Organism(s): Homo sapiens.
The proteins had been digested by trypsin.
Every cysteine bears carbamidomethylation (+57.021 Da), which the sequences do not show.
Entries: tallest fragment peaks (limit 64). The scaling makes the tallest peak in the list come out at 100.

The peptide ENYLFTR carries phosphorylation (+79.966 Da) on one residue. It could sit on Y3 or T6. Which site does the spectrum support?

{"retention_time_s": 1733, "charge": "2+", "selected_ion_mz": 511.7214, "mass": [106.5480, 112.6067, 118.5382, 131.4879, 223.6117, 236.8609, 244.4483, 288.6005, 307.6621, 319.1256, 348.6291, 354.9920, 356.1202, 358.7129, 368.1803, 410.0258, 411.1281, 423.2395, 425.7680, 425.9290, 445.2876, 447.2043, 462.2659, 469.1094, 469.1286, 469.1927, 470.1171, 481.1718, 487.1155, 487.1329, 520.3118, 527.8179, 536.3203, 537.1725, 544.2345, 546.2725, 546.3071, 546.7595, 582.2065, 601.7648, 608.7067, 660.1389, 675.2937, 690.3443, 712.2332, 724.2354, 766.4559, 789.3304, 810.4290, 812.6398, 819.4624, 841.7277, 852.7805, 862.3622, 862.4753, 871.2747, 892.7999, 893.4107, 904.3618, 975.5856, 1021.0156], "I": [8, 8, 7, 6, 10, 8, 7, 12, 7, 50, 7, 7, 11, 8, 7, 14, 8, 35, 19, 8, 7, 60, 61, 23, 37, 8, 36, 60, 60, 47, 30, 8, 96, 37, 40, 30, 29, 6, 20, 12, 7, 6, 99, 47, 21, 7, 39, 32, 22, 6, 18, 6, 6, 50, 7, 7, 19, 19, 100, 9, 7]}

Localization to Y3 is in line with y3 at 423.2395, b3 at 487.1155 and y4 at 536.3203; localization to T6 is not. The location is Y3: ENY[+79.9663]LFTR.

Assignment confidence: fairly confident, 90%
Peak identities:
y3: 423.24
y6^2: 447.20
b3-18: 469.11
b3: 487.12
y4: 536.32
b4-18: 582.21